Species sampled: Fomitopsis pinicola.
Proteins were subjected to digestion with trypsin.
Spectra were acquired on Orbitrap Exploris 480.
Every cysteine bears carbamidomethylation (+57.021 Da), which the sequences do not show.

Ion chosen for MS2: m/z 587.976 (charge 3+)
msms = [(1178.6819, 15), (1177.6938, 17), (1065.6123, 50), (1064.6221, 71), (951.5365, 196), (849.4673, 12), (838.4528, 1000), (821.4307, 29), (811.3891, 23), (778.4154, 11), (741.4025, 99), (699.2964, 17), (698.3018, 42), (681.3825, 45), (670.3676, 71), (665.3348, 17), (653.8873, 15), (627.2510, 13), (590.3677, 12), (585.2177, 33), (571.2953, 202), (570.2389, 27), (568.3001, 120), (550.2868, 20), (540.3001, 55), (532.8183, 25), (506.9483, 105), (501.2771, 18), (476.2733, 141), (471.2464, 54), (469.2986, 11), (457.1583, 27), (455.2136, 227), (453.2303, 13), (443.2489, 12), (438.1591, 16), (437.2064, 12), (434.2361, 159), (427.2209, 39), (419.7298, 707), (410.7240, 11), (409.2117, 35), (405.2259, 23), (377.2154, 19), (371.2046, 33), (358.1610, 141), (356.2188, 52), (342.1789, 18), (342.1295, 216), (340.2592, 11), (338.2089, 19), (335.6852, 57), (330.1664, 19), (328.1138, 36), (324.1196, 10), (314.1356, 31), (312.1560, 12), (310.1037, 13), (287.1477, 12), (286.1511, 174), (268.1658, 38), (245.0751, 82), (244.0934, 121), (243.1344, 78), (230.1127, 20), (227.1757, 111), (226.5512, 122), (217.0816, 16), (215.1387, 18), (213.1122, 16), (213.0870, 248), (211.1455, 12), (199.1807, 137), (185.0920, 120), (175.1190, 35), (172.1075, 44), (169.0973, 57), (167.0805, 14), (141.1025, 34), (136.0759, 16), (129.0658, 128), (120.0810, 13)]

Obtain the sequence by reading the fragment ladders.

The 3+ precursor at m/z 587.976 corresponds to a neutral mass of 1760.906 Da.

y series (read from the C-terminus; start 19.018, water plus a proton):
y1 175.1190: +156.1012 = R
y3 377.2154: +202.0964 = possibly A + M, or T + T
y4 434.2361: +57.0207 = G
y5 571.2953: +137.0592 = H
y6 670.3676: +99.0723 = V
y7 741.4025: +71.0349 = A
y8 838.4528: +97.0503 = P
y9 951.5365: +113.0837 = L/I
y10 1064.6221: +113.0856 = L/I
y11 1177.6938: +113.0717 = L/I
Remaining mass between the last y ion and MH+: 584.22 = a stretch of undetermined residues

b series, read from the N-terminus, beginning at a proton (1.007):
b? 129.0658: +128.0585 = possibly Q, or A + G
b? 244.0934: +115.0276 = D
b? 585.2177: +341.1243 = a stretch of undetermined residues
b? 698.3018: +113.0841 = L/I
b? 811.3891: +113.0873 = L/I

From these steps alone: (128.0585 Da)D(341.1243 Da)LLLPAVHG(202.0964 Da)R. I and L are not distinguished.

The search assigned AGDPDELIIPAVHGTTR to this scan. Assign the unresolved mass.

128.0585: AG, 128.059 by calculation
341.1243: PDE, 341.122 by calculation
202.0964: TT, 202.095 by calculation
The peptide's calculated mass is 1760.906 Da.

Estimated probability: 99%
What each peak is:
* 129.0658 = b2+
* 141.1025 = int PA-CO
* 169.0973 = int PA
* 175.1190 = y1+
* 185.0920 = int DP-CO
* 199.1807 = int LI-CO
* 211.1455 = int IP
* 213.0870 = int DP
* 215.1387 = int EL-CO
* 217.0816 = int DE-CO
* 227.1757 = int LI
* 243.1344 = int EL
* 244.0934 = b3+
* 245.0751 = int DE
* 268.1658 = int PAV
* 286.1511 = y5++
* 324.1196 = int PDE-H2O
* 328.1138 = int DPD
* 335.6852 = y6++
* 338.2089 = int ELI-H2O
* 340.2592 = int LII
* 342.1295 = int PDE
* 356.2188 = int ELI
* 358.1610 = int DEL
* 371.2046 = y7++
* 377.2154 = y3+
* 405.2259 = int PAVH
* 410.7240 = y8-H2O++
* 419.7298 = y8++
* 434.2361 = y4+
* 438.1591 = b5-H2O+
* 455.2136 = int PDEL
* 457.1583 = int DPDE
* 471.2464 = int DELI
* 476.2733 = y9++
* 506.9483 = y14+++
* 532.8183 = y10++
* 568.3001 = int PDELI
* 571.2953 = y5+
* 585.2177 = b6+
* 670.3676 = y6+
* 681.3825 = int PDELII
* 698.3018 = b7+
* 741.4025 = y7+
* 811.3891 = b8+
* 821.4307 = y8-NH3+
* 838.4528 = y8+
* 951.5365 = y9+
* 1064.6221 = y10+
* 1177.6938 = y11+